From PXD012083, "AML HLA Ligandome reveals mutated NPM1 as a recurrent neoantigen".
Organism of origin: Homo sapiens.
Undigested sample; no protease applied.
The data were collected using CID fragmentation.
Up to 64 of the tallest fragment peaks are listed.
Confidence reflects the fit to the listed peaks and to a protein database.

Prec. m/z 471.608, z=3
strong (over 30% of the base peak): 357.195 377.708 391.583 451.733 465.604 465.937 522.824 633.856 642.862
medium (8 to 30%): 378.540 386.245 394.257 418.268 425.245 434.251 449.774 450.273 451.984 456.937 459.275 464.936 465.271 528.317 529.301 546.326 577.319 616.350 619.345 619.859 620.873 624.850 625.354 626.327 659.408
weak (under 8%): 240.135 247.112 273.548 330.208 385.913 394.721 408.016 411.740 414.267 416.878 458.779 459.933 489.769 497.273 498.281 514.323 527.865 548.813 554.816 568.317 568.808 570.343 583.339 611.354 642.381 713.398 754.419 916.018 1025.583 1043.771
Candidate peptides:
1. [Gln->pyro-Glu]-QEKKEKIQTGLK: secure
Modified residues: cyclisation to pyroglutamate on the N-terminus
Molecular formula: C62H109N17O20
Calculated mass: 1411.8035 Da
Share of listed intensity explained: 61%
Backbone bonds with an ion: 10 of 11
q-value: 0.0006
Organism: Homo sapiens
Observed mass: 1411.802 Da
Marked peaks: 418.268 [y4+] | 546.326 [y5+] | 659.408 [y6+] | 330.208 [y6++] | 394.257 [y7++] | 458.779 [y8++] | 522.824 [y9++] | 391.583 [y10+++] | 497.273 [b4+] | 626.327 [b5+] | 754.419 [b6+] | 377.708 [b6++] | 434.251 [b7++] | 498.281 [b8++] | 548.813 [b9++] | 577.319 [b10++] | 633.856 [b11++] | 528.317 [y5-H2O+] | 529.301 [y5-NH3+] | 642.381 [y6-NH3+] | 449.774 [y8-H2O++] | 240.135 [b4-H2O++] | 425.245 [b7-H2O++] | 489.769 [b8-NH3++] | 568.317 [b10-H2O++] | 568.808 [b10-NH3++] | 624.850 [b11-H2O++] | 625.354 [b11-NH3++] | 465.604 [parent-H2O+++] | 465.937 [parent-NH3+++] | 450.273 [y8-H2O++ isotope]